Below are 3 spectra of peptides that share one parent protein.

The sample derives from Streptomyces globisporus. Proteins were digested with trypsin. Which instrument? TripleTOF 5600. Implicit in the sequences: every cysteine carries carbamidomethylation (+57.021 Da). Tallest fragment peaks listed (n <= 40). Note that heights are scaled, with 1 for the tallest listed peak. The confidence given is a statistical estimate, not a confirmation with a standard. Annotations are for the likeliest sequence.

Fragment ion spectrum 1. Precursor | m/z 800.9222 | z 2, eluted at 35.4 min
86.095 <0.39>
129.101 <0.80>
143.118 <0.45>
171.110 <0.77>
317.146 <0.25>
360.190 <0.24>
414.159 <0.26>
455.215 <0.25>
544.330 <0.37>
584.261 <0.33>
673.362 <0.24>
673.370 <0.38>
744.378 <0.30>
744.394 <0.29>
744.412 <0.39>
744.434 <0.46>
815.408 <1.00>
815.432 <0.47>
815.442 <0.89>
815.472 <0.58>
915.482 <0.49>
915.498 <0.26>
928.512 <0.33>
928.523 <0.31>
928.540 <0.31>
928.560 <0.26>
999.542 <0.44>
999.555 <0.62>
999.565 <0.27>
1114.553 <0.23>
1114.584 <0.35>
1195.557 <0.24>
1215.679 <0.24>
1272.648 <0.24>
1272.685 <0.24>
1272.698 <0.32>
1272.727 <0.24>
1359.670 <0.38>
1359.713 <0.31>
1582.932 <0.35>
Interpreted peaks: 544.330: y5, 673.362: y6 +E, 744.394: y7 +A, 815.432: y8 +A, 928.523: y9 +I, 999.555: y10 +A, 1114.584: y11 +D, 1272.648: y13 +GT, 1359.670: y14 +S, 171.110: b2 +GL, 584.261: b7-H2O, 143.118: a2, 317.146: int ASGT, 86.095: L/I immonium
Hits:
1) GLASGTDAIAAELAANR (99%)

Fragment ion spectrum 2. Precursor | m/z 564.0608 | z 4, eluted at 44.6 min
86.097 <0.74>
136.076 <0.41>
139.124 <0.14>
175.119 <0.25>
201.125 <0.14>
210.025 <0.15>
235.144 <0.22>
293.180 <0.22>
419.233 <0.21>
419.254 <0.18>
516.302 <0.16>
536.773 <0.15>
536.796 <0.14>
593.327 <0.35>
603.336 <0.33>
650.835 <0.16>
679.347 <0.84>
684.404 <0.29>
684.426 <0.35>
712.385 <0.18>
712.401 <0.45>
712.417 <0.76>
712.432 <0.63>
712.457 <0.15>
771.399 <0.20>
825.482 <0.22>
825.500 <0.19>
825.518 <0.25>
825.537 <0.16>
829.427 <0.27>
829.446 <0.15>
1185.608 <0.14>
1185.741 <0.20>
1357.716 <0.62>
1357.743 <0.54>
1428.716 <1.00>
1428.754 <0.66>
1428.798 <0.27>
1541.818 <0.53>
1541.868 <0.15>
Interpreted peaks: 175.119: y1 +R, 603.336: y5, 829.427: y7 +PE, 536.773: y9++ +SR, 593.327: y10++ +I, 650.835: y11++ +D, 1357.716: y12 +G, 679.347: y12++, 1428.716: y13 +A, 1541.818: y14 +L, 771.399: y14++, 419.233: b3 +YVR, 516.302: b4 +P, 712.417: b6 +PV, 825.500: b7 +L, 235.144: a2, 201.125: int IS, 86.097: L/I immonium, 136.076: Y immonium
Hits:
1) YVRPPVLAGDISRPEPMTVR (99%)

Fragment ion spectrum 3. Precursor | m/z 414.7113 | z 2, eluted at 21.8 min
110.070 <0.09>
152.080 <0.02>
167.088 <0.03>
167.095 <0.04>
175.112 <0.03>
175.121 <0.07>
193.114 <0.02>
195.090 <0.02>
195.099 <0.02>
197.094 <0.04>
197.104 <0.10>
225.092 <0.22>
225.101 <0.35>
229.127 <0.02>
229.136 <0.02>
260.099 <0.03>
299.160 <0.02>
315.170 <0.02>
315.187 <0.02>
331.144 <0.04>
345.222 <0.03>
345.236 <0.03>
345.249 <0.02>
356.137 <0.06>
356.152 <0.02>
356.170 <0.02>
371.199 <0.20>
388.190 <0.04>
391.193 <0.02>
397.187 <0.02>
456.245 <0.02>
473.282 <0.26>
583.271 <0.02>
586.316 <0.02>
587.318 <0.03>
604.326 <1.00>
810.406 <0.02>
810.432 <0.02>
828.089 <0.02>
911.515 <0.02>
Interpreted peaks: 175.121: y1 +R, 345.222: y3 +VA, 473.282: y4 +Q, 604.326: y5 +M, 371.199: y6++ +H, 225.101: b2 +SH, 356.137: b3 +M, 583.271: b5 +QV, 229.127: y2-NH3, 197.104: a2, 110.070: H immonium
Hits:
1) SHMQVAR (99%)

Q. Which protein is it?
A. 5-methyltetrahydropteroyltriglutamate--homocysteine methyltransferase (metE, A0ABN8VG45).

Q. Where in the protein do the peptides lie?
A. GLASGTDAIAAELAANR (374-390), YVRPPVLAGDISRPEPMTVR (531-550), SHMQVAR (684-690).

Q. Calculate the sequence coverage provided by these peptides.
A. 44 of 774 residues (6%).